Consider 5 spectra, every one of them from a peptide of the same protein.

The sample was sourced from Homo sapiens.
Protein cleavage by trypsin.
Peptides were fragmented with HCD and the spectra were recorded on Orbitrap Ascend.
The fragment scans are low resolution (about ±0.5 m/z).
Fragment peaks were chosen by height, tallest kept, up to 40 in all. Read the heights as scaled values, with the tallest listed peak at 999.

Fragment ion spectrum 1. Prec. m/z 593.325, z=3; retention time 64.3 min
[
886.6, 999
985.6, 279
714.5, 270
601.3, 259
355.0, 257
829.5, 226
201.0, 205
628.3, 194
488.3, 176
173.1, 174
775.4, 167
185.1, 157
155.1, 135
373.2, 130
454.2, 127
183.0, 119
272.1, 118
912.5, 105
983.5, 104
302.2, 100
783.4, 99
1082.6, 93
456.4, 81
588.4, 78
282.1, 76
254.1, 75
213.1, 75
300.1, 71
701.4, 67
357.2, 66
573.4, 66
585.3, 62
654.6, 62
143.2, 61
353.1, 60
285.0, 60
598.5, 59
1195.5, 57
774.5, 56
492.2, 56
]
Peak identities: 185.1 = y1+, 213.1 = b2+, 254.1 = y2-H2O+, 272.1 = y2+, 492.2 = y8++, 598.5 = y10++, 628.3 = y5+, 774.5 = y13-H2O++, 775.4 = y6+, 783.4 = y13++, 912.5 = y7+, 983.5 = y8+, 985.6 = b9-H2O+, 1082.6 = y9+, 1195.5 = y10+
Match: VLEQLIVAHFPMQSR[+10.0083] - high

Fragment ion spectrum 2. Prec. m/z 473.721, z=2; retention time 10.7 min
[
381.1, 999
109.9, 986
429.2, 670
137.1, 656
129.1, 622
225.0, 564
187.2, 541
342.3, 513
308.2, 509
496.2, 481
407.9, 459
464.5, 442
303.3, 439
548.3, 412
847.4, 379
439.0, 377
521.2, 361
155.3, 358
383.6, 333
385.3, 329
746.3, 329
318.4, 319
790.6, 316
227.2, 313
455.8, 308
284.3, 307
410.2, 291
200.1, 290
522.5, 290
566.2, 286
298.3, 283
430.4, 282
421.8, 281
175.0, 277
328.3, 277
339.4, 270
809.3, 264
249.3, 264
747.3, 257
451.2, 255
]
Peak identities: 137.1 = y1-H2O+, 155.3 = y1+, 225.0 = b2+, 284.3 = y2+, 381.1 = y3+, 451.2 = b4+, 464.5 = p-H2O++, 496.2 = y4+, 566.2 = b5+, 809.3 = y7+
Match: HSPEDPEK[+8.0142] - high

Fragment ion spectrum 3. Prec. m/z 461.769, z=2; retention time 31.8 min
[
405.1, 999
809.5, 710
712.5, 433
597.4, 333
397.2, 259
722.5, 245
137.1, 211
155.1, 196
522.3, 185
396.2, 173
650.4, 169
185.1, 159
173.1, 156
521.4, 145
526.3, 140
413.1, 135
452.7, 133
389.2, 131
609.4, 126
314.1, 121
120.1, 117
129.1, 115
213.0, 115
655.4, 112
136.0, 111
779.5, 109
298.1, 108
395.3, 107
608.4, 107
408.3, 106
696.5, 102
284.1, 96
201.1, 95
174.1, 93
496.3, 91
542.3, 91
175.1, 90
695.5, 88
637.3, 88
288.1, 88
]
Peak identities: 137.1 = y1-H2O+, 155.1 = y1+, 284.1 = y2+, 397.2 = y3+, 405.1 = y7++, 452.7 = p-H2O++, 496.3 = y4+, 526.3 = b5+, 597.4 = y5+, 712.5 = y6+, 809.5 = y7+
Match: IPDTVLEK[+8.0142] - high

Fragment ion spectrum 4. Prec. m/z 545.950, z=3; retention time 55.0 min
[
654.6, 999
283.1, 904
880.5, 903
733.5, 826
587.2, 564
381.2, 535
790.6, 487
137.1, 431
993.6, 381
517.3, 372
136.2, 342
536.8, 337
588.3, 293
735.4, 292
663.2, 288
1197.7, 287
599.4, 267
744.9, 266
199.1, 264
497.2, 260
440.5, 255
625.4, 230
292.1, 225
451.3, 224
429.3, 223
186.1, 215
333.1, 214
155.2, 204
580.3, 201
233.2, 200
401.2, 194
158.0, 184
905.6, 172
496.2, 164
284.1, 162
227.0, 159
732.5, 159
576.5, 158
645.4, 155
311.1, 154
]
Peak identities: 136.2 = immonium Y, 137.1 = y1-H2O+, 155.2 = y1+, 283.1 = a2+, 311.1 = b2+, 381.2 = y3+, 496.2 = b4+, 497.2 = y8++ or y12+++, 517.3 = y4+, 599.4 = y10++, 625.4 = b5-H2O+, 654.6 = y11-H2O++, 663.2 = y11++, 732.5 = b12-H2O++, 733.5 = y6+, 744.9 = y12++, 880.5 = y7+, 993.6 = y8+, 1197.7 = y10+
Match: FYQGFLFSEK[+8.0142]PEK[+8.0142] - high

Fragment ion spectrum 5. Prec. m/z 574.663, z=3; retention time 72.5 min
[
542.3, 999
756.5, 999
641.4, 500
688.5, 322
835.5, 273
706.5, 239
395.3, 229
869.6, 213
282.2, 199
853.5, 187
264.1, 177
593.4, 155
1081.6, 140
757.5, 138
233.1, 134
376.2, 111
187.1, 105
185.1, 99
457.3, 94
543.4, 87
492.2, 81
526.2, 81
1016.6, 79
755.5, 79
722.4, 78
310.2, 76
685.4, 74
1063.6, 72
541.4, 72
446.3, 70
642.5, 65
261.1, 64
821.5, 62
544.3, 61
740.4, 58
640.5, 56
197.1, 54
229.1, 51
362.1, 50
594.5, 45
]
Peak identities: 185.1 = y1+, 233.1 = a2+, 261.1 = b2+, 264.1 = y2-H2O+, 282.2 = y2+, 395.3 = y3+, 541.4 = b9++, 542.3 = y4+, 543.4 = y4+ isotope, 593.4 = b5+, 594.5 = b5+ isotope, 641.4 = y5+, 642.5 = y5+ isotope, 688.5 = b6-H2O+, 706.5 = b6+, 722.4 = y12-H2O++, 756.5 = y6+, 757.5 = y6+ isotope, 835.5 = b7-H2O+, 853.5 = b7+, 869.6 = y7+, 1016.6 = y8+, 1063.6 = b9-H2O+, 1081.6 = b9+
Match: EMK[+8.0142]PVIFLDVFLPR[+10.0083] - high

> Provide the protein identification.
DNA-dependent protein kinase catalytic subunit (PRKDC, P78527).